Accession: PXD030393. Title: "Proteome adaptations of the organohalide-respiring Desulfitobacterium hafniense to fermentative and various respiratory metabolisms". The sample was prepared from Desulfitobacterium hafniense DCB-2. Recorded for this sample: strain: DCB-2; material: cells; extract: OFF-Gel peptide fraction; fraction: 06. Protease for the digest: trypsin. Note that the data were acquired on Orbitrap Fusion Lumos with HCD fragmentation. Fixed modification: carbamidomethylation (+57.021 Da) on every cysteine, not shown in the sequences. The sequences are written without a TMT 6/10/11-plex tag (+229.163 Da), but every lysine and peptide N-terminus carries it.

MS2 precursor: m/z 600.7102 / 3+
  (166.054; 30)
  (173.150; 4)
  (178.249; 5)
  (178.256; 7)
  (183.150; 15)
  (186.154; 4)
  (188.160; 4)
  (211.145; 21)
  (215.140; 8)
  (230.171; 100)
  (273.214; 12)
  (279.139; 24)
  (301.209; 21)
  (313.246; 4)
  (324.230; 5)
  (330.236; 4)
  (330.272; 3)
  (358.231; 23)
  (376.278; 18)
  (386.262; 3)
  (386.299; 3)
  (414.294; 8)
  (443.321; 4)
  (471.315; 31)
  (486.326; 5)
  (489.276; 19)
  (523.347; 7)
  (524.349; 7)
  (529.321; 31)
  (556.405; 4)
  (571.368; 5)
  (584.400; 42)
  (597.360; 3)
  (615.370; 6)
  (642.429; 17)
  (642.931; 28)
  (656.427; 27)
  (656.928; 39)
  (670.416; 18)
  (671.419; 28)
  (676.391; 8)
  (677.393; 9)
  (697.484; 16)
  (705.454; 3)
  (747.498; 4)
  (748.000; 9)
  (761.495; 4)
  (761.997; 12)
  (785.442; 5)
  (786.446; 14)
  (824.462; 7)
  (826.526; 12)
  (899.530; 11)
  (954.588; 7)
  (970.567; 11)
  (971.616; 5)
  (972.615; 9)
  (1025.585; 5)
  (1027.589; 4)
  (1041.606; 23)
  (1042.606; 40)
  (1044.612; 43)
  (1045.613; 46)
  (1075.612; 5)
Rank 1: QLLIEQKPLLM[Oxidation]
Estimated confidence: 99%
Runners-up: none
Elemental formula: C77[13C]8H148N16[15N]2O21S
Calculated monoisotopic mass: 1799.0996 Da
Intensity explained: 43%
Organism: Desulfitobacterium hafniense
Observed mass: 1799.109 Da
Fragment annotation: 166.054 = y1 | 279.139 = y2 | 489.276 = y4 | 358.231 = b1 | 471.315 = b2 | 584.400 = b3 | 697.484 = b4 | 826.526 = b5 | 954.588 = b6 | 656.427 = b7(2+) | 761.495 = b9(2+) | 215.140 = y2-CH4SO | 330.236 = a1 | 443.321 = a2 | 556.405 = a3 | 324.230 = int(PLL) | 597.360 = int(EQK-H2O) | 615.370 = int(EQK) | 230.171 = whole tag | 656.928 = b7(2+) iso1